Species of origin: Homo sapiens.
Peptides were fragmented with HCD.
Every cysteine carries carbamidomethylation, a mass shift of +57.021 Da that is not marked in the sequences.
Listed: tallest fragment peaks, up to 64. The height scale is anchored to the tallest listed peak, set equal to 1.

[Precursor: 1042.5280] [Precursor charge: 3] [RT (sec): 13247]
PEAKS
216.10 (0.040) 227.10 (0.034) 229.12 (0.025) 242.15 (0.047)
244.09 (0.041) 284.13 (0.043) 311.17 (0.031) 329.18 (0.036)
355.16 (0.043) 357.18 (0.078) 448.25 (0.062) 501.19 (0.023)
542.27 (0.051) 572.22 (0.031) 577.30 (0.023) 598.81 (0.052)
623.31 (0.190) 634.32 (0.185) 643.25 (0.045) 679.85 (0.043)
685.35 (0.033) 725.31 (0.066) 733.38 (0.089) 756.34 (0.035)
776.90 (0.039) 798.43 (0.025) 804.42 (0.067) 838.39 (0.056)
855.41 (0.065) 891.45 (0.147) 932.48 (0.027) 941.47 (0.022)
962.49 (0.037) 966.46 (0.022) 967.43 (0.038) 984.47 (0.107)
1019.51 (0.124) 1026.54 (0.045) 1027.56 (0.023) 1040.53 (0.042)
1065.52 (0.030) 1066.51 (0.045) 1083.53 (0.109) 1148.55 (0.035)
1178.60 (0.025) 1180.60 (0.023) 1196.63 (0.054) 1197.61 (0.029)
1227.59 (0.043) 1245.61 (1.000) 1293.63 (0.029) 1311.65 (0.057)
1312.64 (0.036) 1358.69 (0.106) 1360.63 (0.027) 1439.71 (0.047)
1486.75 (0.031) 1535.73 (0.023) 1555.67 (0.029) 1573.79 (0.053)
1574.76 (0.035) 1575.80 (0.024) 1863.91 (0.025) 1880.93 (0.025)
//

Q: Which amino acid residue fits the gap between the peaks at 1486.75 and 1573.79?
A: The match is serine (S): gap 87.04, residue mass 87.03.

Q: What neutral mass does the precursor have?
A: The value is 3124.562 Da, the product of (m/z − 1.00728) and 3.

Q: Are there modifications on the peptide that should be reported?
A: No reportable modification.

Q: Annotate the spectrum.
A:
- 448.25: y(4)
- 577.30: y(5)
- 634.32: y(6)
- 733.38: y(7)
- 804.42: y(8)
- 891.45: y(9)
- 962.49: y(10)
- 1019.51: y(11)
- 1148.55: y(12)
- 1245.61: y(13)
- 623.31: y(13)^2
- 1358.69: y(14)
- 679.85: y(14)^2
- 1486.75: y(15)
- 1573.79: y(16)
- 242.15: b(2)
- 855.41: b(8)
- 984.47: b(9)
- 1083.53: b(10)
- 1196.63: b(11)
- 1311.65: b(12)
- 1439.71: b(13)
- 1880.93: b(17)
- 1227.59: y(13)-18
- 725.31: b(7)-17
- 838.39: b(8)-17
- 966.46: b(9)-18
- 967.43: b(9)-17
- 1065.52: b(10)-18
- 1066.51: b(10)-17
- 1178.60: b(11)-18
- 1293.63: b(12)-18
- 1535.73: b(14)-17
- 1863.91: b(17)-17
- 216.10: internal SQ
- 227.10: internal PE
- 229.12: internal EV
- 244.09: internal EN
- 284.13: internal PEG
- 311.17: internal QLS-18
- 329.18: internal QLS
- 355.16: internal PEGA
- 357.18: internal LDQ

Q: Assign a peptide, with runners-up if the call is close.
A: QIAEENGLEVLDQLSQLPEGASAVGESSVR
Confidence: secure, 99%

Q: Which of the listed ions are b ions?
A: b2, b8, b9, b10, b11, b12, b13 and b17.

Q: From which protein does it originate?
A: Charged multivesicular body protein 1a (CHMP1A, Q9HD42), residues 152 to 181.